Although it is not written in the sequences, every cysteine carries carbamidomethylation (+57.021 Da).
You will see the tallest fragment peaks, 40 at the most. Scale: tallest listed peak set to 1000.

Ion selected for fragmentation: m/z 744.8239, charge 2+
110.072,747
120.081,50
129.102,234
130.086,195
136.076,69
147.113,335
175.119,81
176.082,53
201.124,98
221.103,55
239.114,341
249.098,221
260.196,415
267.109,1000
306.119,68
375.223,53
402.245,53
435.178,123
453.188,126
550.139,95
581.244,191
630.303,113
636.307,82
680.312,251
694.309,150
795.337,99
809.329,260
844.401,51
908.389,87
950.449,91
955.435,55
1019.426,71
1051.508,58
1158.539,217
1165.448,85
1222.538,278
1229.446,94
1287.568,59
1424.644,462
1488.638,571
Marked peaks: immonium H = 110.07 | y1-H2O = 129.10 | y1-NH3 = 130.09 | y1 = 147.11 | a2 = 239.11 | b2-H2O = 249.10 | y2 = 260.20 | b2 = 267.11 | y3 = 375.22 | b3-H2O = 435.18 | b3 = 453.19 | b4 = 581.24 | y6-CH4SO = 630.30 | b5 = 680.31 | y6 = 694.31 | b6 = 795.34 | y7 = 809.33 | y8-CH4SO = 844.40 | y9-NH3 = 1019.43 | y10-CH4SO = 1158.54 | b10-CH4SO = 1165.45 | y10 = 1222.54 | b10 = 1229.45 | precursor = 1488.64
Interpretation: HEWQVN(deam)GM(ox)DDIK (confident, 99%)
Modified residues: deamidation on N6 and oxidation on M8
Formula: C63H93N17O23S
Precursor mass error: -1.2 ppm
Intensity explained: 80%
Protein match: Cofilin-1 (cfl1, Q6TH32)
Residues: 130-141

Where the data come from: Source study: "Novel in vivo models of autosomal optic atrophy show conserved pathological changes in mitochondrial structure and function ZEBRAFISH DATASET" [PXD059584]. The sample was obtained from Danio rerio. Sample details: material: larval heads. Protease: trypsin. MS instrument: Q Exactive. Charge deconvolution was applied to those fragments whose charge was readable.